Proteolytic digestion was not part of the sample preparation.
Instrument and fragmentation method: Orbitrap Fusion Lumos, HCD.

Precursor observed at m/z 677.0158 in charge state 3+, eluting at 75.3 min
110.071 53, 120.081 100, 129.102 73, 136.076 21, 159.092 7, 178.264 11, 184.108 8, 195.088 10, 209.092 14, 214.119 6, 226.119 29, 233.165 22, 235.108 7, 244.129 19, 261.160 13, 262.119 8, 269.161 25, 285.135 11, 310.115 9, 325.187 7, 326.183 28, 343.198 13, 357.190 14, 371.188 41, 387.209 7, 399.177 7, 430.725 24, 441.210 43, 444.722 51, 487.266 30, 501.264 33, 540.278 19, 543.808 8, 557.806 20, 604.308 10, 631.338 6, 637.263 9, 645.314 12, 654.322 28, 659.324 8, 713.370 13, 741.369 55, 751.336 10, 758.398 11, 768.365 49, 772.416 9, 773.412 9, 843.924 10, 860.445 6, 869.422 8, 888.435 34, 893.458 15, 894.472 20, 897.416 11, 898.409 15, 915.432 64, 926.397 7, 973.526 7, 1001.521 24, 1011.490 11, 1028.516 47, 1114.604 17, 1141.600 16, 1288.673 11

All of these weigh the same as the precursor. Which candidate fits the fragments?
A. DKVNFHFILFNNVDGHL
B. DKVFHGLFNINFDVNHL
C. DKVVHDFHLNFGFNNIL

A.

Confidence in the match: confident
Labelled peaks:
ion	m/z
y2	269.161
y3	326.183
y4	441.210
y5	540.278
y6	654.322
y7	768.365
y8	915.432
y9	1028.516
y10	1141.600
y11	1288.673
y12²⁺	713.370
y14²⁺	843.924
y15²⁺	893.458
b2	244.129
b3	343.198
b5	604.308
b6	741.369
b6²⁺	371.188
b7	888.435
b7²⁺	444.722
b8	1001.521
b8²⁺	501.264
b9	1114.604
b9²⁺	557.806
b10²⁺	631.338
y7-NH3	751.336
y8-H2O	897.416
y8-NH3	898.409
y9-NH3	1011.490
b2-H2O	226.119
b3-H2O	325.187
a7	860.445
a8	973.526
int. GH	195.088
int. VN	214.119
int. FI-CO	233.165
int. FI	261.160
int. NF	262.119
int. FH	285.135
int. DGH	310.115
int. NFH	399.177
immonium H	110.071
immonium F	120.081